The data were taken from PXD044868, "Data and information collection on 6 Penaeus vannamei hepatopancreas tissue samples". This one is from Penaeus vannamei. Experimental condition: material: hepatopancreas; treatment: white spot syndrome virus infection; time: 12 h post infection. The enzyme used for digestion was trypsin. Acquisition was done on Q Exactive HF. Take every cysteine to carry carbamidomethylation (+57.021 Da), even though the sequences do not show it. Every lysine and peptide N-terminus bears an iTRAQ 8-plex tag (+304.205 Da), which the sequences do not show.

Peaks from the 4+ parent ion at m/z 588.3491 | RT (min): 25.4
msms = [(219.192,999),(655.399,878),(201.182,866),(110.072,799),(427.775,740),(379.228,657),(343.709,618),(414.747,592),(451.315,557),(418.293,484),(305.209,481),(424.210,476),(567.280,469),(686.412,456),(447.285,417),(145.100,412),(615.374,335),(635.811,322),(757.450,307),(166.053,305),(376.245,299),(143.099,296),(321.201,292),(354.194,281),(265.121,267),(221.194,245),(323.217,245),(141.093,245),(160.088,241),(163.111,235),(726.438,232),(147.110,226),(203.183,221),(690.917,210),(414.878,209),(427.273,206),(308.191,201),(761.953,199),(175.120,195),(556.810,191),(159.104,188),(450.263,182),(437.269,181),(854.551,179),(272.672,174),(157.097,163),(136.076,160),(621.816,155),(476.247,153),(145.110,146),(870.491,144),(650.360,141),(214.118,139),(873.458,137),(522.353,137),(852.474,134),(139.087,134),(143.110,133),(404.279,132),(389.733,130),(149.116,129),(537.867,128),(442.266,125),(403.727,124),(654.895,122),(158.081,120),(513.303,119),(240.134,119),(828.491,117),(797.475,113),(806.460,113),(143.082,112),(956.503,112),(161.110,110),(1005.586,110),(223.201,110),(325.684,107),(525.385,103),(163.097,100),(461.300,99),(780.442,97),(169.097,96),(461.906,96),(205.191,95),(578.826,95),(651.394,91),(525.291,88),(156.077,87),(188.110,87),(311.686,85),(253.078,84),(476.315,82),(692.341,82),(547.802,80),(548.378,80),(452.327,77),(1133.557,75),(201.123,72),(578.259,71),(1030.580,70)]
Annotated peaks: 214.12 is int. AAA, 240.13 is int. APA, 305.21 is whole tag, 376.25 is b1, 437.27 is y6 3+, 447.29 is b2, 451.32 is y1, 522.35 is y2, 615.37 is b4, 651.39 is y3, 655.40 is y6 2+, 686.41 is b5, 690.92 is y7 2+, 726.44 is y8 2+, 757.45 is b6, 761.95 is y9 2+, 780.44 is y4, 797.48 is y10 2+, 828.49 is b7
Candidates:
1. AAPAAAAAAAPKEEAK, secure, 99%
Mods: only the fixed ones | Theoretical neutral mass: 2349.3784 Da | Share of listed intensity explained: 23% | Bonds covered: 13 of 15 | Termini: one end was not made by the enzyme